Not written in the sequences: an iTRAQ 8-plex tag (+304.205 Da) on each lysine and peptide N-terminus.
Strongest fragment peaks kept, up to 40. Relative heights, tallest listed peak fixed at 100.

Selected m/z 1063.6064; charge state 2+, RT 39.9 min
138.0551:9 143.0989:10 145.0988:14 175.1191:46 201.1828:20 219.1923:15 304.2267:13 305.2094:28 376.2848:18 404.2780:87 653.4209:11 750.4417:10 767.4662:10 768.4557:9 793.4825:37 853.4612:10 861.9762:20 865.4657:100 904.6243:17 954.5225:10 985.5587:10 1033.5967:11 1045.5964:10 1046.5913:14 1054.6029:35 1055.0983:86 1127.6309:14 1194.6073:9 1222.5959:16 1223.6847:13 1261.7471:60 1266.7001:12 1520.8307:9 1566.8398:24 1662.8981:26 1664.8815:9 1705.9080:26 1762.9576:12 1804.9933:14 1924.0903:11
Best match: VPINDGNGEAILKR + a sodium ion in place of a proton (+21.982 Da) (site open) [0.40]
Fragment assignments: 865.4657: b5, 404.2780: b1, 1055.0983: p-NH3++, 1261.7471: y9, 175.1191: y1, 1054.6029: p-H2O++, 305.2094: tag ion, 1705.9080: y13-NH3, 861.9762: y13++, 376.2848: a1, 904.6243: y5, 1222.5959: b9, 853.4612: y13-NH3++, 1194.6073: a9

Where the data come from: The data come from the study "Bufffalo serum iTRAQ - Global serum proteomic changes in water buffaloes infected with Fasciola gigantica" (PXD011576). The material is from Bos taurus. Experimental condition: material: serum; extract: abundant protein depletion (ProteoMiner), tryptic peptides. The peptides result from digestion with trypsin. Spectra were acquired by HCD fragmentation; the instrument was LTQ Orbitrap.